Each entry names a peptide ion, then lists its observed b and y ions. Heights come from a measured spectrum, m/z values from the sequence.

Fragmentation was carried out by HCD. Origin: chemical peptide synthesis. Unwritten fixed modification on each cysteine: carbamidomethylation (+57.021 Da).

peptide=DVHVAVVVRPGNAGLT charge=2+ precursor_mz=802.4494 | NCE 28
#1 352.162: 1000 b3
#2 451.230: 510 b4
#3 522.267: 350 b5
#4 621.336: 230 b6
#5 622.349: 50 b12^2
#6 629.325: 170 y7
#7 657.867: 30 b13^2
#8 686.378: 70 b14^2
#9 695.402: 320 y14^2
#10 720.404: 110 b7
#11 742.920: 120 b15^2
#12 744.936: 40 y15^2
#13 785.426: 150 y8
#14 819.472: 50 b8
#15 884.495: 190 y9
#16 975.573: 130 b9
#17 983.563: 310 y10
#18 1082.632: 290 y11
#19 1153.669: 700 y12
#20 1252.737: 250 y13

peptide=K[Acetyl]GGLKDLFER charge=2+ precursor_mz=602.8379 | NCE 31
#1 175.119: 530 y1
#2 228.134: 310 b2
#3 285.156: 1000 b3
#4 304.162: 150 y2
#5 398.240: 230 b4
#6 404.222: 70 y6^2
#7 451.230: 220 y3
#8 489.274: 310 y8^2
#9 517.785: 730 y9^2
#10 526.335: 80 b5
#11 564.314: 790 y4
#12 641.362: 320 b6
#13 679.341: 870 y5
#14 754.446: 150 b7
#15 807.436: 960 y6
#16 901.514: 140 b8
#17 920.520: 260 y7
#18 977.541: 480 y8
#19 1030.557: 170 b9
#20 1034.563: 730 y9

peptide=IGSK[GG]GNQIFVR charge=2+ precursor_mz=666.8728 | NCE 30
#1 171.113: 60 b2
#2 175.119: 230 y1
#3 258.145: 50 b3
#4 274.187: 140 y2
#5 421.256: 360 y3
#6 500.283: 90 b4
#7 530.283: 10 b9^2
#8 534.340: 180 y4
#9 538.304: 270 y8^2
#10 557.304: 30 b5
#11 581.820: 350 y9^2
#12 610.331: 380 y10^2
#13 662.398: 130 y5
#14 671.347: 20 b6
#15 776.441: 180 y6
#16 799.406: 70 b7
#17 833.463: 1000 y7
#18 912.490: 50 b8
#19 1059.558: 30 b9
#20 1075.601: 70 y8
#21 1158.627: 30 b10
#22 1162.633: 70 y9
#23 1219.654: 120 y10

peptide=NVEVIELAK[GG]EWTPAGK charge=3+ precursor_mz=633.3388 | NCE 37
#1 147.113: 130 y1
#2 204.134: 240 y2
#3 214.119: 300 b2
#4 275.171: 130 y3
#5 343.161: 160 b3
#6 372.224: 1000 y4
#7 442.230: 50 b4
#8 473.272: 290 y5
#9 551.288: 30 y9^2
#10 555.314: 30 b5
#11 659.351: 230 y6
#12 788.394: 220 y7
#13 1030.532: 130 y8
#14 1101.569: 190 y9
#15 1214.653: 80 y10
#16 1343.695: 70 y11
#17 1456.779: 30 y12

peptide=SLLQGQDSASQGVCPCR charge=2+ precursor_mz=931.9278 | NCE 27
#1 175.119: 60 y1
#2 201.123: 340 b2
#3 314.207: 240 b3
#4 432.202: 790 y3
#5 442.266: 50 b4
#6 499.287: 50 b5
#7 592.233: 910 y4
#8 627.346: 30 b6
#9 691.301: 40 y5
#10 711.298: 30 y13^2
#11 742.373: 60 b7
#12 748.323: 420 y6
#13 775.328: 190 y14^2
#14 831.870: 380 y15^2
#15 876.381: 220 y7
#16 900.442: 60 b9
#17 963.414: 590 y8
#18 1034.451: 210 y9
#19 1121.483: 450 y10
#20 1236.510: 510 y11
#21 1271.623: 110 b13
#22 1364.568: 180 y12
#23 1421.590: 1000 y13
#24 1549.648: 160 y14

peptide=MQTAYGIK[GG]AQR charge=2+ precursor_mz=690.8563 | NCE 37
#1 175.119: 260 y1
#2 260.106: 530 b2
#3 303.178: 90 y2
#4 361.154: 210 b3
#5 374.215: 220 y3
#6 616.353: 420 y4
#7 729.437: 190 y5
#8 786.458: 1000 y6
#9 949.521: 880 y7
#10 1020.559: 650 y8
#11 1121.606: 990 y9

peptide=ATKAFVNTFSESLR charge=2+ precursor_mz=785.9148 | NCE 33
#1 173.092: 60 b2
#2 175.119: 270 y1
#3 288.203: 90 y2
#4 301.187: 150 b3
#5 372.224: 430 b4
#6 375.235: 160 y3
#7 504.278: 60 y4
#8 519.293: 130 b5
#9 591.310: 150 y5
#10 618.361: 50 b6
#11 699.872: 310 y12^2
#12 738.378: 190 y6
#13 750.396: 60 y13^2
#14 839.426: 240 y7
#15 953.469: 910 y8
#16 1052.537: 810 y9
#17 1199.605: 1000 y10
#18 1270.643: 850 y11
#19 1283.627: 40 b12
#20 1398.738: 70 y12

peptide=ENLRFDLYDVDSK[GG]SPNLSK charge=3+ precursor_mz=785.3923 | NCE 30
#1 147.113: 170 y1
#2 234.145: 370 y2
#3 244.093: 70 b2
#4 347.229: 120 y3
#5 357.177: 20 b3
#6 388.190: 30 b6^2
#7 444.251: 100 y7^2
#8 461.272: 50 y4
#9 487.767: 290 y8^2
#10 513.278: 90 b4
#11 526.264: 50 b8^2
#12 545.280: 140 y9^2
#13 558.325: 680 y5
#14 583.777: 190 b9^2
#15 594.815: 150 y10^2
#16 645.357: 900 y6
#17 652.328: 30 y11^2
#18 660.346: 60 b5
#19 733.860: 30 y12^2
#20 734.341: 30 b12^2
#21 775.373: 410 b6
#22 855.410: 20 b13^2
#23 887.495: 220 y7
#24 888.457: 650 b7
#25 947.453: 20 b15^2
#26 974.527: 410 y8
#27 999.500: 20 y16^2
#28 1004.474: 30 b16^2
#29 1051.521: 310 b8
#30 1061.016: 50 b17^2
#31 1089.553: 630 y9
#32 1166.548: 1000 b9
#33 1188.622: 90 y10
#34 1265.616: 170 b10
#35 1303.649: 100 y11
#36 1380.643: 230 b11
#37 1466.712: 60 y12
#38 1467.675: 90 b12

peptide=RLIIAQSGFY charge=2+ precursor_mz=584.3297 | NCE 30
#1 182.081: 610 y1
#2 270.192: 20 b2
#3 284.202: 110 b5^2
#4 329.150: 330 y2
#5 348.232: 80 b6^2
#6 383.277: 70 b3
#7 386.171: 10 y3
#8 391.748: 40 b7^2
#9 420.259: 20 b8^2
#10 473.203: 40 y4
#11 496.361: 300 b4
#12 567.398: 250 b5
#13 695.456: 300 b6
#14 782.488: 140 b7
#15 839.510: 1000 b8
#16 986.578: 440 b9

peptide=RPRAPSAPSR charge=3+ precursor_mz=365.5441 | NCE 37
#1 175.119: 900 y1
#2 180.106: 220 y3^2
#3 205.635: 710 b3^2
#4 241.153: 80 b4^2
#5 254.161: 430 b2
#6 262.151: 280 y2
#7 289.680: 50 b5^2
#8 307.666: 110 y6^2
#9 333.196: 260 b6^2
#10 343.185: 100 y7^2
#11 359.204: 1000 y3
#12 368.714: 380 b7^2
#13 410.262: 10 b3
#14 417.241: 60 b8^2
#15 421.236: 70 y8^2
#16 430.241: 450 y4
#17 460.757: 200 b9^2
#18 469.762: 880 y9^2
#19 481.299: 60 b4
#20 517.273: 760 y5
#21 614.326: 630 y6
#22 665.384: 30 b6
#23 685.363: 370 y7
#24 736.421: 70 b7
#25 833.474: 20 b8
#26 841.464: 10 y8

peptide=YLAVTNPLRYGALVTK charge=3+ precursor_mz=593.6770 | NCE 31
#1 147.113: 150 y1
#2 248.160: 310 y2
#3 277.155: 360 b2
#4 347.229: 70 y3
#5 348.192: 100 b3
#6 460.313: 20 y4
#7 559.340: 80 y10^2
#8 588.372: 20 y6
#9 616.362: 80 y11^2
#10 666.885: 310 y12^2
#11 716.420: 240 y13^2
#12 751.435: 20 y7
#13 751.938: 1000 y14^2
#14 808.480: 130 y15^2
#15 1117.673: 60 y10
#16 1231.716: 20 y11
#17 1332.763: 20 y12